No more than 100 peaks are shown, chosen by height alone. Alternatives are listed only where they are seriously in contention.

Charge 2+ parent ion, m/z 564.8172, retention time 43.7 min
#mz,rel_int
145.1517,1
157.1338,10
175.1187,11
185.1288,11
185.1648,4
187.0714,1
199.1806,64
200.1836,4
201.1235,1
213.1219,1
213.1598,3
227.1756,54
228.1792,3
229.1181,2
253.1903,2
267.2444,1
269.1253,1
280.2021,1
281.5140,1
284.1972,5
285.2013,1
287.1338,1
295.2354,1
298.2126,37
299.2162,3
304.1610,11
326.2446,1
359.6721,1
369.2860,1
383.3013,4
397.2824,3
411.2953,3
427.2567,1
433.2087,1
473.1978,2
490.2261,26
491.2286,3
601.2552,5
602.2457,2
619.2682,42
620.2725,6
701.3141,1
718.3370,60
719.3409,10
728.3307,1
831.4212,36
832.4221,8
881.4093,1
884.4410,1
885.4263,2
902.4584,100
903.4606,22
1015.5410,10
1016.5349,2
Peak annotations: 157.1338 internal LA-CO, 175.1187 y1+, 185.1288 internal LA, 185.1648 internal LV-CO, 187.0714 internal EG, 199.1806 a2+, 200.1836 a2+ 13C, 201.1235 internal VE-CO, 213.1598 internal LV, 227.1756 b2+, 228.1792 b2+ 13C, 229.1181 internal VE, 280.2021 b3-H2O+, 284.1972 internal ALV, 285.2013 internal ALV 13C, 287.1338 y2-NH3+, 298.2126 b3+, 299.2162 b3+ 13C, 304.1610 y2+, 359.6721 y6++, 383.3013 a4+, 397.2824 internal LALV, 411.2953 b4+, 433.2087 y3+, 473.1978 y4-NH3+, 490.2261 y4+, 491.2286 y4+ 13C, 601.2552 y5-H2O+, 602.2457 y5-NH3+, 619.2682 y5+, 620.2725 y5+ 13C, 701.3141 y6-NH3+, 718.3370 y6+, 719.3409 y6+ 13C, 831.4212 y7+, 832.4221 y7+ 13C, 884.4410 y8-H2O+, 885.4263 y8-NH3+, 902.4584 y8+, 903.4606 y8+ 13C, 1015.5410 y9+
Candidates, best first:
1. LLALVEGEER: 99%
Mods: none
Chemical formula: C49H85N13O17
Theoretical neutral mass: 1127.6186 Da
Precursor error: +1.1 ppm
Bonds covered: 9 of 9
Residues whose order the peaks leave open: none

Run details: The digest was prepared with trypsin. Instrument: Q Exactive; fragmentation: HCD.